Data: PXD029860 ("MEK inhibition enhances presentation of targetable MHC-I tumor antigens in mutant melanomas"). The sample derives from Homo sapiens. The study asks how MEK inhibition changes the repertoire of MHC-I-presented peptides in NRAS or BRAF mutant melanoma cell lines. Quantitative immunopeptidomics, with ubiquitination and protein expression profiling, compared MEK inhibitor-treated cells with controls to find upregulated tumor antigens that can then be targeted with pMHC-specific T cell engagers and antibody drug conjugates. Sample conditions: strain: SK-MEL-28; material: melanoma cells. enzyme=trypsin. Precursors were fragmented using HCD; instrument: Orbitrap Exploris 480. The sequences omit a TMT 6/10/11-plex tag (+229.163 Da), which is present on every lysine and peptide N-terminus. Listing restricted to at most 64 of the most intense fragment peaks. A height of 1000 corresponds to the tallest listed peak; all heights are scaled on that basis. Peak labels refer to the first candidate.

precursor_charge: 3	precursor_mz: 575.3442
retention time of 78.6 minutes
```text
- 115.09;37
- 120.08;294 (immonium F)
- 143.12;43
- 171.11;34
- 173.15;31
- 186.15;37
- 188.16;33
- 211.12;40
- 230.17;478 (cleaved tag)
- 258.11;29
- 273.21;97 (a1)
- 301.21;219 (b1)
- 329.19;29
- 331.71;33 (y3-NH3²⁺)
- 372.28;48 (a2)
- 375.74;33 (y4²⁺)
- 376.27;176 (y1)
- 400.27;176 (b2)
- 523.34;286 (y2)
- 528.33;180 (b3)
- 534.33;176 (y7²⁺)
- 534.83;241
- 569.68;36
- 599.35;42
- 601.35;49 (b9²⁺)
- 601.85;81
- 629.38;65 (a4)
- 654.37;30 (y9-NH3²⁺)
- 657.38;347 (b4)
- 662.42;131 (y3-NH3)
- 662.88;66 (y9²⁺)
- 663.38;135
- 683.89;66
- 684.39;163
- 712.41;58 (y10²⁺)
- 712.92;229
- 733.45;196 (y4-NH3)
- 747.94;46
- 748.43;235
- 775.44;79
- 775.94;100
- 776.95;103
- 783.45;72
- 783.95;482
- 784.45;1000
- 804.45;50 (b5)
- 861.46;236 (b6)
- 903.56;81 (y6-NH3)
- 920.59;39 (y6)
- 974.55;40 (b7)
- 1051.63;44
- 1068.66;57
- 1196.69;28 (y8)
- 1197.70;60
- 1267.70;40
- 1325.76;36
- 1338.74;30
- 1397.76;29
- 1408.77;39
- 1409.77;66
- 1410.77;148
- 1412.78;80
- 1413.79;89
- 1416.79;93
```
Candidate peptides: {"AVQEFGLARFK": 0.99}
Modified residues: only the fixed ones; Source protein: PRELI domain-containing protein 1, mitochondrial (PRELID1, Q9Y255); Location: 142-152; Measured neutral mass: 1723.011 Da; Order not fixed by the main ion series: A8-R9